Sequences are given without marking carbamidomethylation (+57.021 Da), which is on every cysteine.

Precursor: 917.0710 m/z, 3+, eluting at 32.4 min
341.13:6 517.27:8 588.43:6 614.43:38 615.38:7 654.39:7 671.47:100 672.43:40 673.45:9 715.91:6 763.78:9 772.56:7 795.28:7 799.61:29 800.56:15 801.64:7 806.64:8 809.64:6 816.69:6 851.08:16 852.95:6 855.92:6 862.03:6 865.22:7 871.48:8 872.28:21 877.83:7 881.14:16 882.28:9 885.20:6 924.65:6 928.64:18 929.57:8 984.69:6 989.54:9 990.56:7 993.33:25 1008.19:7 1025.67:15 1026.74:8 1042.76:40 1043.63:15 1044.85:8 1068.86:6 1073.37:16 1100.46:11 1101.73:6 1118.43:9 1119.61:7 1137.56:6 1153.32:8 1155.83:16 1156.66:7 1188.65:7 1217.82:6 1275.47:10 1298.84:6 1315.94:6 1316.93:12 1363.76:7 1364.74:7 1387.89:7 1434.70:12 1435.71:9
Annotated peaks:
m/z 517.27: y4
m/z 614.43: y5 +P
m/z 671.47: y6 +G
m/z 799.61: y7 +K
m/z 928.64: y8 +E
m/z 1042.76: y9 +N
m/z 1155.83: y10 +L
m/z 1315.94: y11 +C
m/z 816.69: y15(2+)
m/z 881.14: y16(2+) +E
m/z 924.65: y17(2+) +S
m/z 993.33: y18(2+) +H
m/z 1073.37: y19(2+) +C
m/z 1153.32: y20(2+) +C
m/z 1217.82: y21(2+) +E
m/z 1275.47: y22(2+) +D
m/z 989.54: b8
m/z 1118.43: b9 +E
m/z 1363.76: b12 +SSA
m/z 1434.70: b13 +A
m/z 1068.86: b19(2+)
m/z 654.39: y6-17
m/z 1025.67: y9-17
m/z 1298.84: y11-17
m/z 872.28: y16-18(2+)
m/z 1100.46: b9-18
m/z 615.38: y5+i
m/z 672.43: y6+i
m/z 800.56: y7+i
m/z 929.57: y8+i
m/z 990.56: b8+i
m/z 1026.74: y9-17+i
m/z 1043.63: y9+i
m/z 1119.61: b9+i
m/z 1156.66: y10+i
m/z 1364.74: b12+i
m/z 1435.71: b13+i
Best match: SLDECCHSESSAACLNEKGPQLTR
Confidence: firm
Modifications: only the fixed ones; Formula: C108H177N35O43S3; Share of listed intensity explained: 74%; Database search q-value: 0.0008

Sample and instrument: This one is from Ovis aries. Experimental condition: strain: Ile-de-France; material: granulosa cells from preovulatory follicles; fraction: gel band 2. Enzyme used for proteolysis: trypsin. Acquisition was done on LTQ Orbitrap Velos. Low-resolution MS/MS; allow 0.5 m/z on fragment masses.